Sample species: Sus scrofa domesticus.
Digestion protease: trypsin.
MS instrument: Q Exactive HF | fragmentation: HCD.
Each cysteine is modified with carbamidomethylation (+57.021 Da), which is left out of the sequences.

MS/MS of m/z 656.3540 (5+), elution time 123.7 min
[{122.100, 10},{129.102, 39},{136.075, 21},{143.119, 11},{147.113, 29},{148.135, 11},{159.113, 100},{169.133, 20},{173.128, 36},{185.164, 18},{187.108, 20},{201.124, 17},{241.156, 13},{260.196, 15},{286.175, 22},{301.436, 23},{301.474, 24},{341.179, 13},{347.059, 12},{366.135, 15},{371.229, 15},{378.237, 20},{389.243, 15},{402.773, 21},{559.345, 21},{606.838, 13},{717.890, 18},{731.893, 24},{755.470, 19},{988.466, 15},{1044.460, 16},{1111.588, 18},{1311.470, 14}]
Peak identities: 147.113 y1; 260.196 y2; 389.243 y3; 559.345 y5; 755.470 y7; 378.237 y7++; 187.108 b2; 286.175 b3; 731.893 b14++; 129.102 y1-H2O; 371.229 y3-H2O; 159.113 a2; 173.128 internal-SL-CO; 201.124 internal-SL; 341.179 internal-PDK; 136.075 imm(Y)
Ranked matches:
1. SVVLMSHLGRPDGIPMPDKYSLEPVAVELK, probability 90%
Precursor mass error: +2.6 ppm | Backbone bonds with an ion: 8 of 29 | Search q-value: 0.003 | Measured neutral mass: 3276.734 Da